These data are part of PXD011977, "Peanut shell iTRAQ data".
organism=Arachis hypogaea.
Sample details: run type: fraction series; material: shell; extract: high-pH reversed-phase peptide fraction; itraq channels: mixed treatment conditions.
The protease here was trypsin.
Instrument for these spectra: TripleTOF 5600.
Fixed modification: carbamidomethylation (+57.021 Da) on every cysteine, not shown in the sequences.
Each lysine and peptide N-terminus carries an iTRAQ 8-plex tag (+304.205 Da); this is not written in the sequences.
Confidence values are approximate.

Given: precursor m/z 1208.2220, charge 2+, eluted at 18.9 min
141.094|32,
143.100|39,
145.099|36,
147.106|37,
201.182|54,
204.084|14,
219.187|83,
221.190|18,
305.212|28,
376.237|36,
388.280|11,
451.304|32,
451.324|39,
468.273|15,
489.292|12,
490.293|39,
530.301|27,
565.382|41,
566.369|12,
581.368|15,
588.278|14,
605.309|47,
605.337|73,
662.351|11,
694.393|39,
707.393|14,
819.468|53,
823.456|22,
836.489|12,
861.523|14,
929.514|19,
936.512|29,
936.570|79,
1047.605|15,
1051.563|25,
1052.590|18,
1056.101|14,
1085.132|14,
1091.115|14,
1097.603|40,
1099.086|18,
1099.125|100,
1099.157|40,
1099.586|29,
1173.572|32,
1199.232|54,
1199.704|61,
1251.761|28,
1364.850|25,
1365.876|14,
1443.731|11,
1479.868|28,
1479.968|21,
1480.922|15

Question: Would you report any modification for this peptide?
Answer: No, none to report.

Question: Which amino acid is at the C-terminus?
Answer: K (lysine).

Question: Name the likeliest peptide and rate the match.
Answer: ANDTIKLDLEENK
Confidence: 0.99

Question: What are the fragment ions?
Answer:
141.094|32 unknown,
143.100|39 unknown,
145.099|36 unknown,
147.106|37 unknown,
201.182|54 unknown,
204.084|14 unknown,
219.187|83 unknown,
221.190|18 unknown,
305.212|28 intact tag,
376.237|36 unknown,
388.280|11 unknown,
451.304|32 unknown,
451.324|39 y1,
468.273|15 unknown,
489.292|12 unknown,
490.293|39 b2,
530.301|27 unknown,
565.382|41 unknown,
566.369|12 unknown,
581.368|15 unknown,
588.278|14 unknown,
605.309|47 b3,
605.337|73 unknown,
662.351|11 unknown,
694.393|39 y3,
707.393|14 unknown,
819.468|53 b5,
823.456|22 y4,
836.489|12 unknown,
861.523|14 unknown,
929.514|19 unknown,
936.512|29 y5,
936.570|79 unknown,
1047.605|15 unknown,
1051.563|25 y6,
1052.590|18 unknown,
1056.101|14 unknown,
1085.132|14 unknown,
1091.115|14 unknown,
1097.603|40 unknown,
1099.086|18 unknown,
1099.125|100 unknown,
1099.157|40 unknown,
1099.586|29 unknown,
1173.572|32 unknown,
1199.232|54 unknown,
1199.704|61 precursor-NH3 2+,
1251.761|28 b6,
1364.850|25 b7,
1365.876|14 unknown,
1443.731|11 unknown,
1479.868|28 b8,
1479.968|21 unknown,
1480.922|15 unknown

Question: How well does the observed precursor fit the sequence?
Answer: Theory gives m/z 1208.1965; the error is then +21.1 ppm.

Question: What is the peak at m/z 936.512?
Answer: The m/z 936.512 peak is y5, meaning the last 5 residues (LEENK), charge 1+.